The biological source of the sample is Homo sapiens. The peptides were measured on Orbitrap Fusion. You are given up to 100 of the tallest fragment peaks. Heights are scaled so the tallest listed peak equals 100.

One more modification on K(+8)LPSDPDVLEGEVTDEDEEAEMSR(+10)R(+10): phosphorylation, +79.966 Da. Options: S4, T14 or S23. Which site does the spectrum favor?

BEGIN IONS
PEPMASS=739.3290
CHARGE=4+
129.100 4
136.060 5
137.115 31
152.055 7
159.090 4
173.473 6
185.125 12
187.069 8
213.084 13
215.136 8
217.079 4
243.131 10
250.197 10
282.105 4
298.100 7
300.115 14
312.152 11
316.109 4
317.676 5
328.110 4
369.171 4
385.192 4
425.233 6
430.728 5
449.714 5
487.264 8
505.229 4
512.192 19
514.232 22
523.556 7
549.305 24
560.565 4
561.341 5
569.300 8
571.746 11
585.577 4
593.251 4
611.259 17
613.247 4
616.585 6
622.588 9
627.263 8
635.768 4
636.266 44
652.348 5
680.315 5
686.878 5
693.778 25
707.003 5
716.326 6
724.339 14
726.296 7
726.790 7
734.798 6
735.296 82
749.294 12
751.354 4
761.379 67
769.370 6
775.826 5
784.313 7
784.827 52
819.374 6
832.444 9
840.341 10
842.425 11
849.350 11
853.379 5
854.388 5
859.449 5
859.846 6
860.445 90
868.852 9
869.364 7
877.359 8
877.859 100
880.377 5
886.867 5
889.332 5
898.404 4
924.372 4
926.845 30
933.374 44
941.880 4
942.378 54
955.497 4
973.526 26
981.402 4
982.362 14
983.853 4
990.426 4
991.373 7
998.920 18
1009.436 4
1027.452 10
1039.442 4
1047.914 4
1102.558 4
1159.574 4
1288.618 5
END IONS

Result: site T14, K(+8)LPSDPDVLEGEVT(ph)DEDEEAEMSR(+10)R(+10). y(8)^2 at 514.232, y(10)^2 at 636.266 and y(11)^2 at 693.778 can be explained by T14 but not by S23. ion(s): b(7) at 761.379, b(8) at 860.445 and y(15)^2 at 926.845 | fits: T14 | does not fit: S4.

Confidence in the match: 0.99
Peak annotations:
ion	m/z
y(15)-98^2	877.859
b(8)	860.445
y(12)-98^2	735.296
b(7)	761.379
y(16)-98^2	942.378
y(13)-98^2	784.827
y(10)^2	636.266
y(15)^2	926.845
b(9)	973.526
y(11)^2	693.778
b(5)	549.305
y(8)^2	514.232
internal PSDPD	512.192
y(17)-98^2	998.920
internal PSDPDV	611.259
internal PSD	300.115
y(16)-18^2	982.362
internal DP	213.084
y(1)	185.125
b(8)-18	842.425
y(14)-98^2	849.350
internal PDV	312.152
y(9)^2	571.746
y(8)	1027.452
b(2)	250.197
internal LE	243.131
a(8)	832.444
b(9)^2	487.264
y(4)	569.300
y(10)-18^2	627.263
internal LE-28	215.136
internal EG	187.069
internal EGE-18	298.100
y(16)^2	991.373
internal PDVL	425.233
y(6)	769.370
b(12)	1288.618
b(8)^2	430.728
y(7)^2	449.714
y(14)-18^2	889.332
internal DPD	328.110
internal PSD-18	282.105
b(10)	1102.558
y(8)-18	1009.436
y(17)^2	1047.914
y(8)-18^2	505.229
y(7)	898.404
b(11)	1159.574
y(6)^2	385.192
y(6)-18	751.354
internal EGE	316.109